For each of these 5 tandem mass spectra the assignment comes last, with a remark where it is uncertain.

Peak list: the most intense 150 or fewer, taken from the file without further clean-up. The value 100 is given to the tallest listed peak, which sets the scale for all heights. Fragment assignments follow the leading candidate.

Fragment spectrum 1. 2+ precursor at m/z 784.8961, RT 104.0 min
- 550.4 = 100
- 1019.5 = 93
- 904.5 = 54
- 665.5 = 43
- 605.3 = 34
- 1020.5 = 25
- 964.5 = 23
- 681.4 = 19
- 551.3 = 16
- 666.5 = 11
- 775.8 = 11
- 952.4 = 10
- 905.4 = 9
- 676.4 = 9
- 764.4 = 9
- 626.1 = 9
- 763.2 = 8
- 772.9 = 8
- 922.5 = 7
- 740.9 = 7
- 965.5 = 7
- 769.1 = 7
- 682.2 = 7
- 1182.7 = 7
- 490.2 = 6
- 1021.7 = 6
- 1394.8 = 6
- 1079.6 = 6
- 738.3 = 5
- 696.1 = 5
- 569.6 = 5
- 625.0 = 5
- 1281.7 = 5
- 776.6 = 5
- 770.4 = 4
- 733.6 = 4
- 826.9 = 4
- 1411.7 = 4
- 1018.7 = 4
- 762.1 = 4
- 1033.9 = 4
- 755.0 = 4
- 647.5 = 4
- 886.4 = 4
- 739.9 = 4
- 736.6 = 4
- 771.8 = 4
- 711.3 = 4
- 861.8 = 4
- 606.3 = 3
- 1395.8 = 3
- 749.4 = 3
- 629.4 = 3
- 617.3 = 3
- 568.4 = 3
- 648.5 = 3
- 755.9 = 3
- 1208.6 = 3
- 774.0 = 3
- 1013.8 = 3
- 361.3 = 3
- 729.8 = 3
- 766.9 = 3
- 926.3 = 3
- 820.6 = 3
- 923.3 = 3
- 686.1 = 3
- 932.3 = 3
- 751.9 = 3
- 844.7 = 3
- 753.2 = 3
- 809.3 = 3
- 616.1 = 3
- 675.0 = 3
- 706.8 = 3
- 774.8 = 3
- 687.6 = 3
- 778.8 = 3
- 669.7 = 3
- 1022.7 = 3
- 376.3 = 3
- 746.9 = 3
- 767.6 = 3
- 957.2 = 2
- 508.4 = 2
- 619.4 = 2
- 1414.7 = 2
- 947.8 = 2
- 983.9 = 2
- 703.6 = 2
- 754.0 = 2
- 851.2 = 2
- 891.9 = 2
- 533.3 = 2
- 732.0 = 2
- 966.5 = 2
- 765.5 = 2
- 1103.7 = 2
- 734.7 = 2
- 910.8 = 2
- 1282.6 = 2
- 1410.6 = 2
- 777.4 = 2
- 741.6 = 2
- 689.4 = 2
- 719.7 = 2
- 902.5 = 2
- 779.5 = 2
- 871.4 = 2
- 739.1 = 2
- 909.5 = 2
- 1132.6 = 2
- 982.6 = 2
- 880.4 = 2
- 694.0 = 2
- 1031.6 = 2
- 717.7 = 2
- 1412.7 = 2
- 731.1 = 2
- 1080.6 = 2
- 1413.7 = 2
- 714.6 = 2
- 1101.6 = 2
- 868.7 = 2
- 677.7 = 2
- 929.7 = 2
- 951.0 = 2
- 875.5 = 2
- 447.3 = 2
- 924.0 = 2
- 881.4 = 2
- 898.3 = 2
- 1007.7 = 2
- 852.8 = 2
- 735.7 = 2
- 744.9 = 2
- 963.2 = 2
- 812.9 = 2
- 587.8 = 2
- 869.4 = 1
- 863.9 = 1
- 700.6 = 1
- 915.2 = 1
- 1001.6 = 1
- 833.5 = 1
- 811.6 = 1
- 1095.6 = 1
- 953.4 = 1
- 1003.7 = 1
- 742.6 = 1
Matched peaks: 550.4 [y4], 665.5 [y5], 964.5 [y8], 1079.6 [y9], 1208.6 [y10], 361.3 [b1], 490.2 [b2], 605.3 [b3], 676.4 [b4], 904.5 [b6], 1019.5 [b7], 1182.7 [b8], 1281.7 [b9], 1394.8 [b10], 533.3 [y4-NH3], 886.4 [b6-H2O], 775.8 [precursor-H2O^2], 551.3 [y4+i], 606.3 [b3+i], 666.5 [y5+i], 905.4 [b6+i], 965.5 [y8+i], 1020.5 [b7+i], 1080.6 [y9+i], 1282.6 [b9+i], 1395.8 [b10+i]
Peptide: [TMT6plex]-MEDALDN[Deamidated]YVIR
Posterior probability: 0.99
Lower-ranked matches: none
Chemical formula: C65[13C]4H110N15[15N]O23S
Calculated monoisotopic mass: 1567.7755 Da
Measured neutral mass: 1567.778 Da

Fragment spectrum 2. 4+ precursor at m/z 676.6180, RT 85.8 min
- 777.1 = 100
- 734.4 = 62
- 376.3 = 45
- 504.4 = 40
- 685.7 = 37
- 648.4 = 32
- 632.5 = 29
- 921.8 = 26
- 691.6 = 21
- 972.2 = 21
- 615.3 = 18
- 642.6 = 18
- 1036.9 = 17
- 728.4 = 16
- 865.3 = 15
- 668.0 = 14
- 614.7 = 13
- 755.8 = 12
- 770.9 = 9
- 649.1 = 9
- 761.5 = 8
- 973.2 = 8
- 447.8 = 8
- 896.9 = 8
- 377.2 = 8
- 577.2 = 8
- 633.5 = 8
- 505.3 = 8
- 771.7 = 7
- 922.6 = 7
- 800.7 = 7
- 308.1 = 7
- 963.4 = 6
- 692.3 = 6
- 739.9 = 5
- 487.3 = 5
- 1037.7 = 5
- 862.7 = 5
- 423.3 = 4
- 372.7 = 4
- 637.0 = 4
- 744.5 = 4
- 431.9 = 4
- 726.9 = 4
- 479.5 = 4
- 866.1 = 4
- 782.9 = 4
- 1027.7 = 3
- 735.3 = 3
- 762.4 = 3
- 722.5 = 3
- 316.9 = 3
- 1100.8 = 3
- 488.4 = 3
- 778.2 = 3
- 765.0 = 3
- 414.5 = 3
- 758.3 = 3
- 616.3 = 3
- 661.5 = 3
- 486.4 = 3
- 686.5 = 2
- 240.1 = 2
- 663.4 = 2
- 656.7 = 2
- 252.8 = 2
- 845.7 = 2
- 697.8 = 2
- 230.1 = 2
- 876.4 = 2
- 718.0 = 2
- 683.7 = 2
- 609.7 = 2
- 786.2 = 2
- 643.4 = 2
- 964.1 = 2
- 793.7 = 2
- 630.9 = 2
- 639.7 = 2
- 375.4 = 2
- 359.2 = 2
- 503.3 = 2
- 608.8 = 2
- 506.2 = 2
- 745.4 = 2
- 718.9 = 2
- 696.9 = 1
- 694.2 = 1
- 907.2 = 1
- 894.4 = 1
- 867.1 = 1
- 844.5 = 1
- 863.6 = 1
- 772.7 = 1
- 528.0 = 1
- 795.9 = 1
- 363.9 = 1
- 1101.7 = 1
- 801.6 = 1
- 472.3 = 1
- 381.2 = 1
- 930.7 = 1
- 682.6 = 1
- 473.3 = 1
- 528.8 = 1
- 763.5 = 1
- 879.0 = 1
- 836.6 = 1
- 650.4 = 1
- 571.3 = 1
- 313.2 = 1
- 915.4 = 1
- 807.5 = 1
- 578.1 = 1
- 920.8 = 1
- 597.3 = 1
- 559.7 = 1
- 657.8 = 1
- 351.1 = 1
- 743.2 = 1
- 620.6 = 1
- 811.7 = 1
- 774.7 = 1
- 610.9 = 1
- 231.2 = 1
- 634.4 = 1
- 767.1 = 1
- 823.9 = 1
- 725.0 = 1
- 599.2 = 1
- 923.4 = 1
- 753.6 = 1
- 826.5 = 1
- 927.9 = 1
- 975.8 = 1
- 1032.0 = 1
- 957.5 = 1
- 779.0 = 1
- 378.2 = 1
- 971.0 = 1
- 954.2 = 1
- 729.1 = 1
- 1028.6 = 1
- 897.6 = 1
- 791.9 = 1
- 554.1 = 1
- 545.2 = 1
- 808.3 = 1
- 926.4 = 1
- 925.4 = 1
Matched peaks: 376.3 [y1], 504.4 [y2], 632.5 [y3], 761.5 [y4], 862.7 [y5], 447.8 [b6^2], 726.9 [b12^2], 865.3 [b14^2], 921.8 [b15^2], 972.2 [b16^2], 648.4 [b16^3], 1036.9 [b17^2], 691.6 [b17^3], 1100.8 [b18^2], 734.4 [b18^3], 777.1 [b19^3], 486.4 [y2-H2O], 377.2 [y1+i], 505.3 [y2+i], 633.5 [y3+i], 762.4 [y4+i], 863.6 [y5+i]
Peptide: AAHK[TMT6plex]QEPGLGFSFELTEQQK[TMT6plex]
Posterior probability: 0.99
Lower-ranked matches: none
Chemical formula: C116[13C]8H193N29[15N]2O36
Calculated monoisotopic mass: 2702.4434 Da
Measured neutral mass: 2702.443 Da

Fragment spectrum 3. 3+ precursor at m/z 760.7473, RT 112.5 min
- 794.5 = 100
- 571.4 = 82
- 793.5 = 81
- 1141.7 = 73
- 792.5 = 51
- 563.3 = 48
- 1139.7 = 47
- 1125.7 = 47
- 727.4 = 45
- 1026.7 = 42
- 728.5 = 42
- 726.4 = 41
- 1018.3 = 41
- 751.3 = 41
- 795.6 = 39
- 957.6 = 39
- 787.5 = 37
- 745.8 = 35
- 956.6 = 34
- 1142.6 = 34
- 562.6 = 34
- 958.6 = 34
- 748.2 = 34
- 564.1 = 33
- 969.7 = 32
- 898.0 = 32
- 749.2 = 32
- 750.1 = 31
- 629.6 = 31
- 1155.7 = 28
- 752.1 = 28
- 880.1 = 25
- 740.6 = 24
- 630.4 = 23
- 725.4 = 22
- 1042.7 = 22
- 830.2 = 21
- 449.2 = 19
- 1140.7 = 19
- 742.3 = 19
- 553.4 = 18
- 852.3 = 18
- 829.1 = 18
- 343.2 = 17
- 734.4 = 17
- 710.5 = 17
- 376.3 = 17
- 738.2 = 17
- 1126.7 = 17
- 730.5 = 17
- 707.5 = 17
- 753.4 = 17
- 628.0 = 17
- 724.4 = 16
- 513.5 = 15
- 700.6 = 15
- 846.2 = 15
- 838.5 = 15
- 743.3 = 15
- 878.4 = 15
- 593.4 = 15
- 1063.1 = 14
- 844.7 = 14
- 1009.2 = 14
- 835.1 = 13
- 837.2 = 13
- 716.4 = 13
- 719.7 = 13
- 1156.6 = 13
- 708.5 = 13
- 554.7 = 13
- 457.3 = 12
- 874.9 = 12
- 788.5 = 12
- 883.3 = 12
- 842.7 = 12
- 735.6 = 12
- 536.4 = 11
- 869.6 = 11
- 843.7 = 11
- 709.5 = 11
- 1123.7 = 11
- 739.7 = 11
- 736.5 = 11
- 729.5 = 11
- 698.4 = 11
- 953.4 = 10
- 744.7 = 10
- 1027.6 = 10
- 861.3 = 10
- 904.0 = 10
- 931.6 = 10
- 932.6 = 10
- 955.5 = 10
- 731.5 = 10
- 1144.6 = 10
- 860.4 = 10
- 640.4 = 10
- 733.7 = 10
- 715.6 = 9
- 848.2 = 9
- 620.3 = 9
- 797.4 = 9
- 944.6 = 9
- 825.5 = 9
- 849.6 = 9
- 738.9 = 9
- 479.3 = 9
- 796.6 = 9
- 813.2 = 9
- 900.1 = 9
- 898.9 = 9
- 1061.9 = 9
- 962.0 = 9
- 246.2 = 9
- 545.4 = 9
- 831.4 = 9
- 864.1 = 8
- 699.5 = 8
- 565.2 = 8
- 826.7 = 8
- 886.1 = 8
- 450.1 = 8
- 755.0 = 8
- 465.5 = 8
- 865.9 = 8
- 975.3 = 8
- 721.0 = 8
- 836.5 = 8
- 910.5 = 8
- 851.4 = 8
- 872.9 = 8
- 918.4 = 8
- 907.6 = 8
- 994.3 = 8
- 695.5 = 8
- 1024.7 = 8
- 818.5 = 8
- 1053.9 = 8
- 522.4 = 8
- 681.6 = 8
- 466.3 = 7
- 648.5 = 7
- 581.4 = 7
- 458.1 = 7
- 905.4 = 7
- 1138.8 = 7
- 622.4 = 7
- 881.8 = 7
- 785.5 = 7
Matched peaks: no ion series assigned
Peptide: unidentified
Measured neutral mass: 2279.220 Da

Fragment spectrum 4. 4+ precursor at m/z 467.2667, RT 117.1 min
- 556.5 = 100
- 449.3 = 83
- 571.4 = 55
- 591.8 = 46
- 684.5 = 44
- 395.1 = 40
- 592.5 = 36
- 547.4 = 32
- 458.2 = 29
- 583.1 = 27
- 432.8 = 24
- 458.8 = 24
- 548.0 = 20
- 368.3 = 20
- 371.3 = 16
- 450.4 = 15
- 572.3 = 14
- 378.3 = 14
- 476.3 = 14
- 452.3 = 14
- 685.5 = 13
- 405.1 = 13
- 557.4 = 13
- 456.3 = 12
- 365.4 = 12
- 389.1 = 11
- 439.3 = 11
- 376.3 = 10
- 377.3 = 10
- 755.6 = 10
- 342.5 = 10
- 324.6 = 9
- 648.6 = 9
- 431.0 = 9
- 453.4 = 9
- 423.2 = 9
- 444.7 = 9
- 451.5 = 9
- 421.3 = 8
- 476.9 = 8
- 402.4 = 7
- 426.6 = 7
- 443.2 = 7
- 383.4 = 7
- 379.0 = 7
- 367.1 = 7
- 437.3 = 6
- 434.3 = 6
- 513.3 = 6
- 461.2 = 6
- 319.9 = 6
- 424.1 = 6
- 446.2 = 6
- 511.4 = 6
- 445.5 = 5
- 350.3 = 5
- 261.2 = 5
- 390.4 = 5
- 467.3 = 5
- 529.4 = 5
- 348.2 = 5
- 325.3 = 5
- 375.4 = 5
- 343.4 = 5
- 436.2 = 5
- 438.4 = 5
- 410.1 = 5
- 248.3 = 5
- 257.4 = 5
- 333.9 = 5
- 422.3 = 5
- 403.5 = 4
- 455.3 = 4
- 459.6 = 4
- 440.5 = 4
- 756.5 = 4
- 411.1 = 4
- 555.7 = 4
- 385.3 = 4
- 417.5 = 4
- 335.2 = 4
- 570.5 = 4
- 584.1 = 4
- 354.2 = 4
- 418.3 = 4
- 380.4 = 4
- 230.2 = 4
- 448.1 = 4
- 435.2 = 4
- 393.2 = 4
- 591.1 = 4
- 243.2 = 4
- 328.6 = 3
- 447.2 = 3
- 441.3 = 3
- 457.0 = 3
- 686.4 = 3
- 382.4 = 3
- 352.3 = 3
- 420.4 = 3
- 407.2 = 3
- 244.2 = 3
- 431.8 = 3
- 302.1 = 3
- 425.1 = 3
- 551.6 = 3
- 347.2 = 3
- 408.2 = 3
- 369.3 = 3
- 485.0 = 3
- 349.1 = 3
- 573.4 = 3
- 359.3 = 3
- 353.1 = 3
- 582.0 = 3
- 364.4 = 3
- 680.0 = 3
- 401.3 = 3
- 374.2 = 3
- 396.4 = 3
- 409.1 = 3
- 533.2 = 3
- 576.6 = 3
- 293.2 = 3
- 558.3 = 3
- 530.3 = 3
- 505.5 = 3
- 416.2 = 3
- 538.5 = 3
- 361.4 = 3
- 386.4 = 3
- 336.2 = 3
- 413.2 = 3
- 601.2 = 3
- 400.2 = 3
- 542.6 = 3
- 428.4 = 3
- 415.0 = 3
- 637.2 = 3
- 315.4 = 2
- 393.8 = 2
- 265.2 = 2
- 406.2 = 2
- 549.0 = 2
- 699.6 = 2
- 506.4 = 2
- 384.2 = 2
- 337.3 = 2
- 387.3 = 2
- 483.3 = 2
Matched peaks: 376.3 [y1], 476.3 [y5^2], 556.5 [y6^2], 591.8 [y7^2], 395.1 [y7^3], 648.6 [y8^2], 432.8 [y8^3], 456.3 [b2], 571.4 [b3], 684.5 [b4], 755.6 [b5], 378.3 [b5^2], 449.3 [b6-H2O^2], 572.3 [b3+i], 685.5 [b4+i], 756.5 [b5+i]
Peptide: [TMT6plex]-ILDIAC[Carbamidomethyl]W[Oxidation]VHHK[TMT6plex]
Posterior probability: 0.35
Lower-ranked matches: [TMT6plex]-ILDIAC[Carbamidomethyl]WVH[Oxidation]HK[TMT6plex] (0.25); [TMT6plex]-ILDIAC[Carbamidomethyl]WVHH[Oxidation]K[TMT6plex] (0.15)
Measured neutral mass: 1865.038 Da

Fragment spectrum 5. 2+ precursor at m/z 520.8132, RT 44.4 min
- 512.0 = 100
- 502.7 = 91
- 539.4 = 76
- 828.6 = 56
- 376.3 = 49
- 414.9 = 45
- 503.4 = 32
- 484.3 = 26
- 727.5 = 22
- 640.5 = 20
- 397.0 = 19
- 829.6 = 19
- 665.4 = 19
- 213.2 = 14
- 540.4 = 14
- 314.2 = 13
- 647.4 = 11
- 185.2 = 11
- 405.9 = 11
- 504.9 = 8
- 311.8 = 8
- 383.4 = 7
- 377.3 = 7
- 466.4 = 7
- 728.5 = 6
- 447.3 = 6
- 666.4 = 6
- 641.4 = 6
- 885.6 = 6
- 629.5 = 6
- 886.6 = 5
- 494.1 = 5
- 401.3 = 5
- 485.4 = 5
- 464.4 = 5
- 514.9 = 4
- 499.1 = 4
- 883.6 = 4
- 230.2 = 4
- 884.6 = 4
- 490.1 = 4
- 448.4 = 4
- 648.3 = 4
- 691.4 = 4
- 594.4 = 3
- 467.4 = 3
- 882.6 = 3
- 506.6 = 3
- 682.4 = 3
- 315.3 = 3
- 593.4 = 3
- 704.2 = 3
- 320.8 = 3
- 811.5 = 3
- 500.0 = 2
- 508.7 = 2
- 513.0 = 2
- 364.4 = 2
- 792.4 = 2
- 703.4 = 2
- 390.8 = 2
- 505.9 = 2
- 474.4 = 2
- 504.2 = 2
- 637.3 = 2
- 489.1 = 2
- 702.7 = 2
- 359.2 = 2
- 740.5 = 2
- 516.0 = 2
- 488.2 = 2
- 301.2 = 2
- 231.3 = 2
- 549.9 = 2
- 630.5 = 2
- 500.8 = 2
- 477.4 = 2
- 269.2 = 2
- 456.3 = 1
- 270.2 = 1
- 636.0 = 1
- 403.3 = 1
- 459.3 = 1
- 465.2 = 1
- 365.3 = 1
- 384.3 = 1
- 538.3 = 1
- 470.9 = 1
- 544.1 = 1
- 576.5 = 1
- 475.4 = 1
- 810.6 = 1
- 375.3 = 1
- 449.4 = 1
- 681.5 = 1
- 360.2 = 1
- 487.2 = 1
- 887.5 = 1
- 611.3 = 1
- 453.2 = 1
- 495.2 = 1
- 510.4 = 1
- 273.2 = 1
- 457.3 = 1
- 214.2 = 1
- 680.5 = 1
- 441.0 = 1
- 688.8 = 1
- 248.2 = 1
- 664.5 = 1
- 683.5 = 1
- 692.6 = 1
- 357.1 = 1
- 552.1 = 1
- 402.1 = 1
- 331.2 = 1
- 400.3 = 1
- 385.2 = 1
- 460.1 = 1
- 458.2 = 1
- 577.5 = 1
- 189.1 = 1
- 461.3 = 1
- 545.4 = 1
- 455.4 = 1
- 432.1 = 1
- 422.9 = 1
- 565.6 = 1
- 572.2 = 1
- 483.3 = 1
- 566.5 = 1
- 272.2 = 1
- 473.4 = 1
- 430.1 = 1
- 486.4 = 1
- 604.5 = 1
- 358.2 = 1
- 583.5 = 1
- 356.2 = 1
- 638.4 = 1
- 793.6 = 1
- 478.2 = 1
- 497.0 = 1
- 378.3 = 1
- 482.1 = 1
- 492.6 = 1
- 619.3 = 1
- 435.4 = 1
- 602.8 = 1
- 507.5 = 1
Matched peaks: 376.3 [y1], 539.4 [y2], 640.5 [y3], 727.5 [y4], 828.6 [y5], 414.9 [y5^2], 213.2 [b2], 314.2 [b3], 401.3 [b4], 665.4 [b6], 811.5 [y5-NH3], 405.9 [y5-H2O^2], 383.4 [b4-H2O], 484.3 [b5-H2O], 647.4 [b6-H2O], 185.2 [a2], 474.4 [a5], 512.0 [precursor-H2O^2], 377.3 [y1+i], 384.3 [b4-H2O+i], 402.1 [b4+i], 485.4 [b5-H2O+i], 540.4 [y2+i], 641.4 [y3+i], 648.3 [b6-H2O+i], 666.4 [b6+i], 728.5 [y4+i], 829.6 [y5+i]
Peptide: IVTSTYK[TMT6plex]
Posterior probability: 0.99
Lower-ranked matches: none
Chemical formula: C45[13C]4H82N9[15N]O14
Calculated monoisotopic mass: 1039.6117 Da
Measured neutral mass: 1039.612 Da

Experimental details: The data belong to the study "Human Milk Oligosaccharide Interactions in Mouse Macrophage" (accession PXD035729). The origin of the sample is Mus musculus. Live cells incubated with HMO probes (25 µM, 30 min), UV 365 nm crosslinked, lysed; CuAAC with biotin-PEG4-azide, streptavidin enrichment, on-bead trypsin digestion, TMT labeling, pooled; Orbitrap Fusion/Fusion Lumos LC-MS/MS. Recorded for this sample: strain: RAW 264.7; material: macrophage cells; extract: streptavidin enrichment of probe-crosslinked proteins. The digestion used trypsin. Precursors were fragmented using CID. Expect fragment mass errors of up to 0.5 m/z.